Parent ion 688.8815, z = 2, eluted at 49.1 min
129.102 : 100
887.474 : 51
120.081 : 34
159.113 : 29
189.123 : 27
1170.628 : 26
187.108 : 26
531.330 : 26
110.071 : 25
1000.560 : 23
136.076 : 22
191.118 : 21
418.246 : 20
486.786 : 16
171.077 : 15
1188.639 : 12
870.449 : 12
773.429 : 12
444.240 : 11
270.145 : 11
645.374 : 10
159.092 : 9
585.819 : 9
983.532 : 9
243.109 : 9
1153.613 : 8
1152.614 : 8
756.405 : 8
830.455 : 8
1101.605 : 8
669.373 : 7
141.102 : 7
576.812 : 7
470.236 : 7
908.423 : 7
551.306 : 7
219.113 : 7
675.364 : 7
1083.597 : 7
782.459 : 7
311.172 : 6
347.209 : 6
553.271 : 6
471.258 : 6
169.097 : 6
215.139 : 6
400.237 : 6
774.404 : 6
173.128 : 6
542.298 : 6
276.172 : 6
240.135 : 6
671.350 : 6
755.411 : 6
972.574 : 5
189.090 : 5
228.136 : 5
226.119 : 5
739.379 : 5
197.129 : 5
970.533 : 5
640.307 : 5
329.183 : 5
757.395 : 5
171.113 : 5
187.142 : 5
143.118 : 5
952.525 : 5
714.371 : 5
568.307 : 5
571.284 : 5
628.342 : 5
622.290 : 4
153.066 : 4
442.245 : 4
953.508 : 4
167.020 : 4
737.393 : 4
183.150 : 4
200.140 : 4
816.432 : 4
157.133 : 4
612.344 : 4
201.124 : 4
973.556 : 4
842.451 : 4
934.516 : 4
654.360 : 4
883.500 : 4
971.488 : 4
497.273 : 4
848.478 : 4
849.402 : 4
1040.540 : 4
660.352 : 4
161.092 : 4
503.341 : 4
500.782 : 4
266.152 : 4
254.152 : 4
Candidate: AFKAINQGGLTSVA
Match probability: 99%
Mods: none; Intensity explained: 42%; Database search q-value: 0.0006; Order taken from the database: A1-F2, V13-A14
Explained peaks: y2+ (189.123), b2+ (219.113), b3+ (347.209), b4+ (418.246), b5+ (531.330), b6+ (645.374), b7+ (773.429), b8+ (830.455), b9+ (887.474), b9++ (444.240), b10+ (1000.560), b10++ (500.782), b11+ (1101.605), b11++ (551.306), b12+ (1188.639), y2-H2O+ (171.113), y8-H2O+ (714.371), b4-H2O+ (400.237), b6-NH3+ (628.342), b7-NH3+ (756.405), b9-NH3+ (870.449), b10-NH3+ (983.532), b11-H2O+ (1083.597), b11-H2O++ (542.298), b12-H2O+ (1170.628), b12-H2O++ (585.819), a2+ (191.118), internal GGL (228.136), internal QGG (243.109), internal GGLT (329.183), immonium F (120.081)

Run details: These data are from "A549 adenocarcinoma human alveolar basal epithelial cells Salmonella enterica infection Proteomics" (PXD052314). The study covers Escherichia coli and Homo sapiens. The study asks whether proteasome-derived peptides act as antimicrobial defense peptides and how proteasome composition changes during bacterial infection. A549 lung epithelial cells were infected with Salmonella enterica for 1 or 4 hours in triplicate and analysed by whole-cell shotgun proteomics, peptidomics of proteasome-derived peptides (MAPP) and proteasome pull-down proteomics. Sample conditions: strain: A549; material: cells. Protease digestion: not performed. The measurements used Orbitrap Exploris 480 as the mass spectrometer and HCD for fragmentation.